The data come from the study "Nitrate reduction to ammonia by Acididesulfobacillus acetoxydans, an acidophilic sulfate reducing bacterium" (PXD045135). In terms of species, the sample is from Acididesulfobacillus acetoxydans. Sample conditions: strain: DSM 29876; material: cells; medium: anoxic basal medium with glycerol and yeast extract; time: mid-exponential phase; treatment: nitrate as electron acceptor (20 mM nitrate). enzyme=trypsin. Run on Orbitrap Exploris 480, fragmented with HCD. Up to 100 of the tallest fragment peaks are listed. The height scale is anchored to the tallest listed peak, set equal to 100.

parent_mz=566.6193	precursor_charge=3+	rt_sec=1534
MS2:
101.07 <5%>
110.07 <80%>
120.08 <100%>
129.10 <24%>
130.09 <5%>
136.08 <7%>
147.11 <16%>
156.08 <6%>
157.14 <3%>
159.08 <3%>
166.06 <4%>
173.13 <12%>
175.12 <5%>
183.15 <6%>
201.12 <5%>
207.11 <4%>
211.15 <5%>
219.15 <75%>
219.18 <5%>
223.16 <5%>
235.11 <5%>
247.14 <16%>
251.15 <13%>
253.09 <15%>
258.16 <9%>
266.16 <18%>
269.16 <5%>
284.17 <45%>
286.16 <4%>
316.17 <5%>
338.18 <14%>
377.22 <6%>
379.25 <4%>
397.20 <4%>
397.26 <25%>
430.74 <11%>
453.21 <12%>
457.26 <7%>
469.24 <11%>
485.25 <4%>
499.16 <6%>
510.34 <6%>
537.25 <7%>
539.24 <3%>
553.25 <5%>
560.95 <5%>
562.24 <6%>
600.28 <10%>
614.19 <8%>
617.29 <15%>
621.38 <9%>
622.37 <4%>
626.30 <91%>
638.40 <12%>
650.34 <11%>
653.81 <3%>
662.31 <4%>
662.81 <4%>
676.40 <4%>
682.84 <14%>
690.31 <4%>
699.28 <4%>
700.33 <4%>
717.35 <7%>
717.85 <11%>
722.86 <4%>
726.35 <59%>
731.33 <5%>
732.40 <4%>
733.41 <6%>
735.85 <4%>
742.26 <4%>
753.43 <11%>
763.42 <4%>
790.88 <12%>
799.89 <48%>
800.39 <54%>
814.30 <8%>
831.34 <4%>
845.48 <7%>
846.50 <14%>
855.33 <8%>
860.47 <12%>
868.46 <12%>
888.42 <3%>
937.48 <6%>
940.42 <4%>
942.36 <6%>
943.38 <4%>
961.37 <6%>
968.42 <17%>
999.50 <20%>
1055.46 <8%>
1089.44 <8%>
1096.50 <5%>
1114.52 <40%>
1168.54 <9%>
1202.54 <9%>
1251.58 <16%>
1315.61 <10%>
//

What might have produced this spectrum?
{"VFSIHDMDDQILHK": "99%"}

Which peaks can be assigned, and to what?
Q immonium: 101.07
H immonium: 110.07
F immonium: 120.08
y1-H2O: 129.10
y1-NH3: 130.09
y1: 147.11
internal-SI-CO: 173.13
internal-SI: 201.12
internal-FS-CO: 207.11
a2: 219.15
internal-IH-CO: 223.16
internal-FS: 235.11
b2: 247.14
internal-IH: 251.15
internal-HD: 253.09
y2-H2O: 266.16
y2: 284.17
b3-H2O: 316.17
internal-SIH: 338.18
y6++: 377.22
y3-H2O: 379.25
y3: 397.26
internal-SIHD: 453.21
internal-FSIH: 485.25
internal-HDMD: 499.16
y4: 510.34
y10-H2O++: 617.29
y5-NH3: 621.38
y10++: 626.30
y5: 638.40
y11++: 682.84
y12-H2O++: 717.35
y12-NH3++: 717.85
y12++: 726.35
y6: 753.43
y13-H2O++: 790.88
y13++: 799.89
y13++ isotope: 800.39
y7: 868.46
y8: 999.50
y9-H2O: 1096.50
y9: 1114.52
y10: 1251.58